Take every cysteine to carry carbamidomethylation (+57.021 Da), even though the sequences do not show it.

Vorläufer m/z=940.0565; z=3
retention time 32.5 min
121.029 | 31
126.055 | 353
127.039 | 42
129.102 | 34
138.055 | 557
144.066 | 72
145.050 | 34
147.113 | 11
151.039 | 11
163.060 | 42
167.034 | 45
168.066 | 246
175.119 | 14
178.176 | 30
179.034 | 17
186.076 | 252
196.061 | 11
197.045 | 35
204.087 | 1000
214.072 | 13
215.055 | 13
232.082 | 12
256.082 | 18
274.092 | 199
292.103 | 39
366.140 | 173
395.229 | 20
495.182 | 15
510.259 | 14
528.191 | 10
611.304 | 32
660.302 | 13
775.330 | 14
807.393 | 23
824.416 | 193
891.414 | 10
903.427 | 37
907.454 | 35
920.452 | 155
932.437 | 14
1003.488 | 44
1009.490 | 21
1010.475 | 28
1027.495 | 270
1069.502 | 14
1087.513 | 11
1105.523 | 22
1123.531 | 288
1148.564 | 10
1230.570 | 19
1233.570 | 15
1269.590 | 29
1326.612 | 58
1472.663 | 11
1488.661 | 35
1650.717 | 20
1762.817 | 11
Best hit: LSVECANK plus an N-glycan near 1898 Da; its composition is open (fairly high)
Peak identities: 204.087 ox HexNAc; 138.055 ox HexNAc fragment; 1123.531 Y1+; 186.076 ox HexNAc-H2O; 168.066 ox HexNAc-2H2O; 274.092 ox NeuAc-H2O; 366.140 ox HexHexNAc; 920.452 Y0+; 144.066 ox HexNAc fragment; 1326.612 Y2+; 292.103 ox NeuAc; 1488.661 Y3+; 129.102 y(1)-H2O+; 1269.590 Y1+Fuc+; 1650.717 Y4+; 660.302 b(6)+; 147.113 y(1)+; 1472.663 Y2+Fuc+; 528.191 ox Hex2HexNAc

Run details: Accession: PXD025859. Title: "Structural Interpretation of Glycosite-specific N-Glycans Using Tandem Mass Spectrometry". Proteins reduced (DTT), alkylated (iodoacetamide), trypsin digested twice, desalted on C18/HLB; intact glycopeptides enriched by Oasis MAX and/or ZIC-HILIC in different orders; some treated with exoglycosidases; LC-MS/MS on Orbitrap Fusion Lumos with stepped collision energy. Sample conditions: organism: Mus musculus; material: brain; treatment: untreated; extract: MAX glycopeptide enrichment. Proteolytic enzyme: trypsin. Instrument: Orbitrap Fusion Lumos; fragmentation: HCD.